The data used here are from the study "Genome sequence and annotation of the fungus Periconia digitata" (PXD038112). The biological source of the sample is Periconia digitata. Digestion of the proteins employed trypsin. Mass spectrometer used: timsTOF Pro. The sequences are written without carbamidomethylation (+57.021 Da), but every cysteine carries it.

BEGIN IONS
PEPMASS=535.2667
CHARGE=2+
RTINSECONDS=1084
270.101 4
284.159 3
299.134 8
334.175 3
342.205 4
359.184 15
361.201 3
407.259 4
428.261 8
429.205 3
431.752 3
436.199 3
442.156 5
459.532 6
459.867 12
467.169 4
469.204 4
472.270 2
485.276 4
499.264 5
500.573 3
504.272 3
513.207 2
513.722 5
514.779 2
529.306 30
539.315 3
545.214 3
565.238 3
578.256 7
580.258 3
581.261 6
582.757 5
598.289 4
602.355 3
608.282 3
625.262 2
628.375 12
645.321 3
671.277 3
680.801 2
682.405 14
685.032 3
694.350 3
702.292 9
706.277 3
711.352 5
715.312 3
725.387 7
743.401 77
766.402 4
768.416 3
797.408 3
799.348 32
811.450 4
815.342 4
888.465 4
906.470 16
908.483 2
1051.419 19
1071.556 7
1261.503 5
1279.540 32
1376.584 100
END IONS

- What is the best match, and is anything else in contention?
  YYDVTPVGR (confidence 99%)

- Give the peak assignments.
  428.261 -> y4, 529.306 -> y5 +T, 628.375 -> y6 +V, 743.401 -> y7 +D, 906.470 -> y8 +Y, 442.156 -> b3 +YYD, 725.387 -> y7-H2O, 888.465 -> y8-H2O, 299.134 -> a2

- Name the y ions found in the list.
  y4, y5, y6, y7 and y8.

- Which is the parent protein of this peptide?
  Uncharacterized protein (PDIGIT_LOCUS10268, A0A9W4XM96), residues 1031 to 1039.